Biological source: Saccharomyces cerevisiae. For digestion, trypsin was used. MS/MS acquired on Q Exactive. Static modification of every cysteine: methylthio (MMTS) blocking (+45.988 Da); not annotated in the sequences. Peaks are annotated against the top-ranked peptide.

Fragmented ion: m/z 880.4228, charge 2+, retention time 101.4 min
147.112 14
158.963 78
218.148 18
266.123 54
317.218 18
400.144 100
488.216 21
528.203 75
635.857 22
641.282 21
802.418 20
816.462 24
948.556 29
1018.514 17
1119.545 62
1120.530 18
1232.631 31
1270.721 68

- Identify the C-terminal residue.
  Residue: lysine (K).

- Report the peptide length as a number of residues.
  The peptide has 15 residues.

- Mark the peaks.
    147.112 y(1) +K
  218.148 y(2) +A
  317.218 y(3) +V
  802.418 y(7)
  1018.514 y(9) +TD
  1119.545 y(10) +T
  1232.631 y(11) +L
  400.144 b(3) +CIH
  528.203 b(4) +Q
  641.282 b(5) +L
  266.123 int HQ

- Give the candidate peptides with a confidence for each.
  1. CIHQLTTDLQDEVAK, secure

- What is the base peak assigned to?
  m/z 400.144 is identified as b(3), representing the first 3 residues (CIH), charge 1+.